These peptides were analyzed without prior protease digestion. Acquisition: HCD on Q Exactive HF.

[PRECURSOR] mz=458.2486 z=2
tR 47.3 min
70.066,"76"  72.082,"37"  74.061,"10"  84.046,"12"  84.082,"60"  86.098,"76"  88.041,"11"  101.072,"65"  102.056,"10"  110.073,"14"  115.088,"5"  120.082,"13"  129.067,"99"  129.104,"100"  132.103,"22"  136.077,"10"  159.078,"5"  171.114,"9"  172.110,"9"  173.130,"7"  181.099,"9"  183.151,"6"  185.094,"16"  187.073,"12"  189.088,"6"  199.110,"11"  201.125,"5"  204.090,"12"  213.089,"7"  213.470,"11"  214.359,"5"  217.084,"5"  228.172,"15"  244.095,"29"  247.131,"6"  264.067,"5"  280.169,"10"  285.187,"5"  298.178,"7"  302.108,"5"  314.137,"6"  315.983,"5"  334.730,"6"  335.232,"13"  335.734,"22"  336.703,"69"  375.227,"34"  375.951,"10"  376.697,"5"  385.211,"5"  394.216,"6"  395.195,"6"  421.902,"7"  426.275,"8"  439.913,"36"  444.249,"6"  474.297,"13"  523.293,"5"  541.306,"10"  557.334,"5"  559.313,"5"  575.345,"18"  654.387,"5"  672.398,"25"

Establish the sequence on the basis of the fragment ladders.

The precursor m/z of 458.2486 at charge 2+ translates to a neutral mass of 914.483 Da.

The y series goes from the C-terminus, and its starting value is water plus a proton (19.018):
y1 132.103: +113.085 = L/I
y2 247.131: +115.028 = D
y3 375.227: +128.096 = K
y4 474.297: +99.070 = V
y5 575.345: +101.048 = T
y6 672.398: +97.053 = P
MH+ - last y ion: 243.09 = a gap that fits D + Q, or E + N, or G + W (order open)

b ions in order from the N-terminus, measured from a proton (1.007):
b(n) 129.067: +128.060 = a gap that fits Q, or A + G (order open)
b(n) 244.095: +115.028 = D

These steps get as far as <gap 128.060>DPTVKDL, leaving the gaps open. I and L are not distinguished.

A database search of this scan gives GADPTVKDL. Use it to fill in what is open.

128.060 = GA (calculated 128.059)
The whole peptide comes to 914.471 Da, against 914.483 measured.

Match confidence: near certain
Ion assignments: 132.103 is y1+, 247.131 is y2+, 375.227 is y3+, 474.297 is y4+, 575.345 is y5+, 672.398 is y6+, 336.703 is y6++, 394.216 is y7++, 129.067 is b2+, 244.095 is b3+, 557.334 is y5-H2O+, 654.387 is y6-H2O+, 385.211 is y7-H2O++, 101.072 is a2+, 159.078 is int AD-CO, 171.114 is int PT-CO, 173.130 is int TV-CO, 181.099 is int PT-H2O, 185.094 is int DP-CO, 187.073 is int AD, 199.110 is int PT, 201.125 is int TV, 213.089 is int DP, 228.172 is int VK, 280.169 is int PTV-H2O, 298.178 is int PTV, 314.137 is int DPT, 426.275 is int PTVK, 444.249 is int TVKD, 541.306 is int PTVKD, 70.066 is immonium P, 72.082 is immonium V, 74.061 is immonium T, 84.082 is immonium K-NH3, 86.098 is immonium L/I, 88.041 is immonium D